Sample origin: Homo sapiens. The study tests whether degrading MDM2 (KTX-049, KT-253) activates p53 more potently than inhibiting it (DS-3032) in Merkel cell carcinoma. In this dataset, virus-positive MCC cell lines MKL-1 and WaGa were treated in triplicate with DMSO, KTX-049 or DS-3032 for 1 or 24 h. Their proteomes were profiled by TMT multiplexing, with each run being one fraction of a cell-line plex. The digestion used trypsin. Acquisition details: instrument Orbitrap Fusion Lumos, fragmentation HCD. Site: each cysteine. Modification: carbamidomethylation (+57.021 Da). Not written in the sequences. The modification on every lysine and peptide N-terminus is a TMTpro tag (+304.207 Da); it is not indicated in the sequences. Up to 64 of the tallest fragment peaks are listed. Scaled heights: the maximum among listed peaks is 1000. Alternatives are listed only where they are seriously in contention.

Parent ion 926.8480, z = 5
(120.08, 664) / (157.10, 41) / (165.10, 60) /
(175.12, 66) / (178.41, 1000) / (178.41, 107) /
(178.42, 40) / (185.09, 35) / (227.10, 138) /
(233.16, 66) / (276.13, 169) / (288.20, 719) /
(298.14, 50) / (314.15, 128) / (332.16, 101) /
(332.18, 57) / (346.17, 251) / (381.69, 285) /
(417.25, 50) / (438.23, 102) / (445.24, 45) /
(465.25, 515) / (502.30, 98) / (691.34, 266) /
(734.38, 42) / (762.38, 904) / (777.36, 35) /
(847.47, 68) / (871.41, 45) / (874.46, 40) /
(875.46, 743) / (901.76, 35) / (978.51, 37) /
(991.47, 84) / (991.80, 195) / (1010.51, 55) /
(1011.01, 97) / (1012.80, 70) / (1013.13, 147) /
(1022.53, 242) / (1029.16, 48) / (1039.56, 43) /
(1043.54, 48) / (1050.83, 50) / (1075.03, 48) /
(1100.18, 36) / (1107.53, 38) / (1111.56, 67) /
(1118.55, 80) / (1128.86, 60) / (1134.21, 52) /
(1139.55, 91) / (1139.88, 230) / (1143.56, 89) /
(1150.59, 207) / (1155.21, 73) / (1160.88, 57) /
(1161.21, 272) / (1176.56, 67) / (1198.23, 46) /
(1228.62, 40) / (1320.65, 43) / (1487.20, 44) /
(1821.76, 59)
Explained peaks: 120.08 immonium F, 157.10 internal PS-CO, 175.12 y1, 185.09 internal PS, 227.10 internal PE, 276.13 internal FQ, 288.20 y2, 298.14 internal PEA, 314.15 internal PSF-H2O, 332.16 internal PSF, 445.24 internal PSFL, 465.25 b1, 502.30 y4, 691.34 b3, 734.38 a4, 762.38 b4, 777.36 y6, 847.47 a5, 875.46 b5, 901.76 y20 3+, 978.51 y14-CH4SO 2+, 1010.51 y14 2+, 1011.01 y14 2+ isotope, 1012.80 y23 3+, 1013.13 y23 3+ isotope, 1022.53 b6, 1075.03 y15 2+, 1111.56 y16-CH4SO 2+, 1143.56 y16 2+, 1150.59 b7, 1160.88 y27 3+, 1228.62 y18 2+
Suggested sequence: CPEALFQPSFLGM(+15.99)ESCGIHETTFNSIM(+15.99)KCDVDIR (fairly high, 90%)
Explained intensity: 62%
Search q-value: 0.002
Order not shown by the fragments: P2-E3, P8-L11, G12-E14, S15-C16, G17-I18, T21-K28, C29-D30, V31-D32